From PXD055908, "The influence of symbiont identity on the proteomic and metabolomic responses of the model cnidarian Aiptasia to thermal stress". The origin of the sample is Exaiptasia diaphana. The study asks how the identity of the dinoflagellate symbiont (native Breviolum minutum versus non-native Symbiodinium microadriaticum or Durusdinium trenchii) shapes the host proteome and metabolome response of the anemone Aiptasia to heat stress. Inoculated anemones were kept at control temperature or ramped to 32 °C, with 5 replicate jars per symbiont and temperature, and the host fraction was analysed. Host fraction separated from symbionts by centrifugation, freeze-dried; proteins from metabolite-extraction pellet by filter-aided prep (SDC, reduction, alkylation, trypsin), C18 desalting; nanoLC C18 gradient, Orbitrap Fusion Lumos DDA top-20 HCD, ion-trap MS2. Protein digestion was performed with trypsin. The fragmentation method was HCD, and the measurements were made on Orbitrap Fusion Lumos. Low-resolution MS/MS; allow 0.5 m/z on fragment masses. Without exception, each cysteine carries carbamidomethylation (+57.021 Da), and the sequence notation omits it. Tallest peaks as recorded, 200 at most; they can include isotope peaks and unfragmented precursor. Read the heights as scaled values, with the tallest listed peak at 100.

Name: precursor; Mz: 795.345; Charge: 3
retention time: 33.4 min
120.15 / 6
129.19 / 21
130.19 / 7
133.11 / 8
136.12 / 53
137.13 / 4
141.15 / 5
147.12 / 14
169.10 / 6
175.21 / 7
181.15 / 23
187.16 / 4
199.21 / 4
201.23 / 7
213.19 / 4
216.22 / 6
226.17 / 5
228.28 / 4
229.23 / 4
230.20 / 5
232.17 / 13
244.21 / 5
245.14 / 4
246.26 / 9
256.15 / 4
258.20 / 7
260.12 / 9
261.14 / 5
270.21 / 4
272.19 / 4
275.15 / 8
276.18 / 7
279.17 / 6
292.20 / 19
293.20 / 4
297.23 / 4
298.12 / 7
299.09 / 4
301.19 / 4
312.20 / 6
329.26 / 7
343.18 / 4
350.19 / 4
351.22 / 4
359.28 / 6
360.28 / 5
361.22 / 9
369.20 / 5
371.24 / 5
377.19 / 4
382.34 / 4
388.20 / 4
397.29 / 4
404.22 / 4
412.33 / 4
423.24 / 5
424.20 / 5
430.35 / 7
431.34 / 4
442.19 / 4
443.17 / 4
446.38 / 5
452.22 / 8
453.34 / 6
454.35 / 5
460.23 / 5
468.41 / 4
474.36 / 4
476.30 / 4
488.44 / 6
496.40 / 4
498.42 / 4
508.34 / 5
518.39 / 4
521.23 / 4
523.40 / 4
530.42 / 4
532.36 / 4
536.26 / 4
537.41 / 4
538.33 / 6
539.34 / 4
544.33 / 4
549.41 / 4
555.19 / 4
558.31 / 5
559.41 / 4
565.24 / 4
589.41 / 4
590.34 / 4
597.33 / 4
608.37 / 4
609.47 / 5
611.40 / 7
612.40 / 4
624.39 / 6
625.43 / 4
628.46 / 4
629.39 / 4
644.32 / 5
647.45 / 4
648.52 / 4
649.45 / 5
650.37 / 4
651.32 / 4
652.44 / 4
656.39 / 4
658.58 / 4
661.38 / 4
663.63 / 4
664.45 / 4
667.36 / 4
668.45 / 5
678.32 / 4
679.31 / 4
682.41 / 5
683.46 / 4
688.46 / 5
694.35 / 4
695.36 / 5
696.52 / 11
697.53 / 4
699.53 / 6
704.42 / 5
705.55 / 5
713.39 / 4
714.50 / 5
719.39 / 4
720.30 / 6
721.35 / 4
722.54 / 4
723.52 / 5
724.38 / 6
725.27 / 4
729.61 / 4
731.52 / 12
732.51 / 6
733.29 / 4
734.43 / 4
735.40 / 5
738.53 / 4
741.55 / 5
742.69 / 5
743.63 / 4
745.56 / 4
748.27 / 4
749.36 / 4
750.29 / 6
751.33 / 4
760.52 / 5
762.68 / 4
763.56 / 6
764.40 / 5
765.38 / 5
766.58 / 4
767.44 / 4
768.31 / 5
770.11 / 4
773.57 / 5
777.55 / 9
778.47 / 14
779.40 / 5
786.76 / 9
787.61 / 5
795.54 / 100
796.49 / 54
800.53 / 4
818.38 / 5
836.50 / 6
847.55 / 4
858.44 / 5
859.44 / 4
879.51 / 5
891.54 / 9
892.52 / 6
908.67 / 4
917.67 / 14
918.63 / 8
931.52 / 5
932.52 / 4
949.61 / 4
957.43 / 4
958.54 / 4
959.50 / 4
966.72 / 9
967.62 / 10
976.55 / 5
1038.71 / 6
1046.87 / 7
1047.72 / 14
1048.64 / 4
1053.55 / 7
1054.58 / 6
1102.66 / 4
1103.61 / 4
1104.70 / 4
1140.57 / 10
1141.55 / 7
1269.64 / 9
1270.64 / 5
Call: YQCVYDASKESSSCCAEIVK (confidence 0.99)
Elemental formula: C98H154N26O37S3
Calculated mass: 2383.0130 Da
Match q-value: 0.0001
Protein: Uncharacterized protein (A0A913XVX9)
Location: 97-116
Organism: Exaiptasia diaphana
Order not shown by the fragments: Y1-Q2, Y5-D6, A7-S8
Interpreted peaks: immonium Y = 136.12 | y1-H2O = 129.19 | b2 = 292.20 | y1 = 147.12 | y14²⁺ = 778.47 | y16²⁺ = 917.67 | y10 = 1140.57 | y2 = 246.26 | y11 = 1269.64 | b3 = 452.22 | b2-NH3 = 275.15 | y10+i = 1141.55 | y9 = 1053.55 | y3 = 359.28 | y4 = 488.44 | y12²⁺ = 699.53 | y11+i = 1270.64 | y7 = 879.51 | y5 = 559.41 | y2-NH3 = 229.23 | y6 = 719.39